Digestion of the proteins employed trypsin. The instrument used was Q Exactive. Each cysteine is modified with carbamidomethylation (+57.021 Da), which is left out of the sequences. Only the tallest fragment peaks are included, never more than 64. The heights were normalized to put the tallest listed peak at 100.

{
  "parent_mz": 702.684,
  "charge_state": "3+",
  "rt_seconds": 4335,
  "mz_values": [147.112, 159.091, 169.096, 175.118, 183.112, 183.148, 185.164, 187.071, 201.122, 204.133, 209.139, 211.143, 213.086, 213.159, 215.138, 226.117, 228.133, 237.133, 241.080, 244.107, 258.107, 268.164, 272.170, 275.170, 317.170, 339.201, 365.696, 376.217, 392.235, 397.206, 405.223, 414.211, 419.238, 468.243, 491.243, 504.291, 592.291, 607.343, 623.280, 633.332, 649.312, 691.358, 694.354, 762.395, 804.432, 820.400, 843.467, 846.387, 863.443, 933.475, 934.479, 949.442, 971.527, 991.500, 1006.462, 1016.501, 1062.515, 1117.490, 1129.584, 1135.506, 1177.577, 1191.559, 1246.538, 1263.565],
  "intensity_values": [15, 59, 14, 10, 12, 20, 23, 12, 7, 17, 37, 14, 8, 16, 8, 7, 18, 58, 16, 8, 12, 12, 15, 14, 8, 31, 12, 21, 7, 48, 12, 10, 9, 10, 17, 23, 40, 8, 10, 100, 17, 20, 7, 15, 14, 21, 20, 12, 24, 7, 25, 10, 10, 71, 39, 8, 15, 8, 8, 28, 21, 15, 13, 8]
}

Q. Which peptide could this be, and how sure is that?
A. HVPAVEPLQEGEEVTDTAGK (confidence 99%)

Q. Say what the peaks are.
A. 633.332 (b6), 237.133 (b2), 397.206 (PAVE internal), 592.291 (y6), 1006.462 (y10), 209.139 (a2), 339.201 (PLQ internal), 1135.506 (y11), 504.291 (b5), 820.400 (y8), 376.217 (y4), 183.148 (PL-CO internal), 691.358 (y7), 843.467 (b8), 491.243 (y5), 204.133 (y2), 147.112 (y1), 169.096 (PA internal), 275.170 (y3), 211.143 (PL internal), 1246.538 (y12-NH3), 187.071 (EG internal), 258.107 (QE internal), 365.696 (b7++), 405.223 (b4), 183.112 (VT-H2O internal), 268.164 (VPA internal), 949.442 (y9), 623.280 (y12-H2O++), 468.243 (EPLQ internal), 971.527 (b9), 1263.565 (y12), 607.343 (PAVEPL internal), 317.170 (b6++), 1117.490 (y11-H2O), 201.122 (VT internal)
Probably mixed in: GAVWGATLNTDATK, 2+, precursor 702.86. Ions: 228.133 (b3), 414.211 (b4), 649.312 (y6), 762.395 (y7), 863.443 (y8), 934.479 (y9), 991.500 (y10), 1177.577 (y11)